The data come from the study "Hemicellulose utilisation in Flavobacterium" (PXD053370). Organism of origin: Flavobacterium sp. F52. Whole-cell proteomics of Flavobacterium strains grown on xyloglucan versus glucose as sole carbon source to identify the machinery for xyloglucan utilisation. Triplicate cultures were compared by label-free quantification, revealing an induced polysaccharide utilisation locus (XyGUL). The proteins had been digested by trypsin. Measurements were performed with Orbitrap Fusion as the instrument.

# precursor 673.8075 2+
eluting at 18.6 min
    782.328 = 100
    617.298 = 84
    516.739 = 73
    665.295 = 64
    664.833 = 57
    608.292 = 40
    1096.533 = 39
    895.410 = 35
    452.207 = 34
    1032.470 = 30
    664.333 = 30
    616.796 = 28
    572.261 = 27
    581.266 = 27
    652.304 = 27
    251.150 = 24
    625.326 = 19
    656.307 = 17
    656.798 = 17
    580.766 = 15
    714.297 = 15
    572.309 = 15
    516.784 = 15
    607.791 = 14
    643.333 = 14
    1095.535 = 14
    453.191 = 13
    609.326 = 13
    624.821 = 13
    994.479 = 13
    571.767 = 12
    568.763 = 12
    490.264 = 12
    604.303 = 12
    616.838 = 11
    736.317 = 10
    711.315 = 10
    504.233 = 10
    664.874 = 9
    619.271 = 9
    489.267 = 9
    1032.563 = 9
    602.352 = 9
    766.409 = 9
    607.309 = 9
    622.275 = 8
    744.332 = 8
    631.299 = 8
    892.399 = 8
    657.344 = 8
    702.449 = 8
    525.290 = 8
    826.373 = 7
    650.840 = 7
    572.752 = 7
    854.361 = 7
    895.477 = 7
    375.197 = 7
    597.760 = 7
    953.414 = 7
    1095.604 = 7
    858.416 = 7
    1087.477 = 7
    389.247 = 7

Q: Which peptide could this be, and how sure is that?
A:
1. WQHIYDEEAR, 0.99

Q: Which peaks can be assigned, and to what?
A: 782.328 [y6] | 516.739 [y8++] | 665.295 [precursor-NH3++] | 895.410 [y7] | 452.207 [b3] | 1032.470 [y8] | 572.261 [y9-NH3++] | 580.766 [y9++] | 571.767 [y9-H2O++] | 711.315 [b5-NH3] | 619.271 [y5] | 375.197 [y3]
Probably co-isolated: IHTNDYIENVK (2+, m/z 673.34): 251.150 [b2] | 489.267 [y4] | 581.266 [b5] | 602.352 [y5] | 744.332 [b6] | 994.479 [y8] | 1095.535 [y9]